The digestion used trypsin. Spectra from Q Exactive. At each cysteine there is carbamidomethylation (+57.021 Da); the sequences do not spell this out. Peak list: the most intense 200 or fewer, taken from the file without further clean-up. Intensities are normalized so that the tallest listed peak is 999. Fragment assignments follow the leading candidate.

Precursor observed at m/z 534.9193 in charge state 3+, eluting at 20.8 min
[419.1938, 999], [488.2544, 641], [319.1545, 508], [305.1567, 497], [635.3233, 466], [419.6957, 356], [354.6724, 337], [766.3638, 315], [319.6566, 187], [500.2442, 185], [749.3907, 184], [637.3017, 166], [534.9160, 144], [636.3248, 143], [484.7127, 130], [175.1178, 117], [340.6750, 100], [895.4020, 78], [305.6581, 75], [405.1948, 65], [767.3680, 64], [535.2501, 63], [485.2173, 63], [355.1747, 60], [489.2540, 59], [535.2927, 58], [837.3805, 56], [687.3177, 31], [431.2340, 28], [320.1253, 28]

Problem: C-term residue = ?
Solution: Arginine, i.e. R.

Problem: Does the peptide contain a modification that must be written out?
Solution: No modification to report.

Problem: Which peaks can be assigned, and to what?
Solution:
175.12 → y1+
319.15 → b5++
319.66 → b5++ isotope
354.67 → b6++
355.17 → b6++ isotope
419.19 → b7++
419.70 → b7++ isotope
431.23 → y4+
484.71 → b8++
485.22 → b8++ isotope
488.25 → y5+
489.25 → y5+ isotope
500.24 → b4+
534.92 → parent+++
535.25 → parent+++ isotope
635.32 → y6+
636.32 → y6+ isotope
637.30 → b5+
766.36 → y7+
767.37 → y7+ isotope
837.38 → b7+
895.40 → y8+

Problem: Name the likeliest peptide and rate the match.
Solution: VREDHAEMFGAANR [99%]